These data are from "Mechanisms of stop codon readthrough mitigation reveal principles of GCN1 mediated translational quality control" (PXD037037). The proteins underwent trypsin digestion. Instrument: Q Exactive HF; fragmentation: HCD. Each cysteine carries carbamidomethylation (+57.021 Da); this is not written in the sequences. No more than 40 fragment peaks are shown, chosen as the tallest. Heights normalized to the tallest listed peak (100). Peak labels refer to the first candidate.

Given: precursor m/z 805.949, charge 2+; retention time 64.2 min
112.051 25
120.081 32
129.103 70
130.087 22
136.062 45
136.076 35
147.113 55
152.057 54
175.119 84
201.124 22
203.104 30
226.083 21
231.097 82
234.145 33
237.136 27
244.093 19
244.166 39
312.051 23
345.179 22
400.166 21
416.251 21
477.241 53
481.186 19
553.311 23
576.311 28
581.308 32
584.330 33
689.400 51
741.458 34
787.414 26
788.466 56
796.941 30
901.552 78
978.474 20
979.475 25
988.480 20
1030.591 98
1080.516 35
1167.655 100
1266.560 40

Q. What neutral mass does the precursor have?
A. A neutral mass of 1609.883 Da follows from (m/z − 1.00728) × 2.

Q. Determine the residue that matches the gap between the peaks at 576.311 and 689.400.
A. Between the peaks lies a gap of 113.089, matching leucine or isoleucine (L/I), for which the residue mass is 113.084.

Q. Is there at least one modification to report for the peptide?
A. None.

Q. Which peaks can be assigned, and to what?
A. 175.119 y1+ | 477.241 y5+ | 576.311 y6+ | 689.400 y7+ | 788.466 y8+ | 901.552 y9+ | 1030.591 y10+ | 1167.655 y11+ | 584.330 y11++ | 345.179 b3+ | 581.308 b5+ | 553.311 a5+ | 796.941 precursor-H2O++ | 237.136 int VH

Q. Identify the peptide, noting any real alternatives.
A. KTDVHEIVLVGGSTR
P(correct): 99%
Other contenders: none

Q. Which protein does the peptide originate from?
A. Endoplasmic reticulum chaperone BiP homolog (hsp-4, P20163, Caenorhabditis elegans), residues 355 to 369.

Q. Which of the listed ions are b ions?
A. b3 and b5.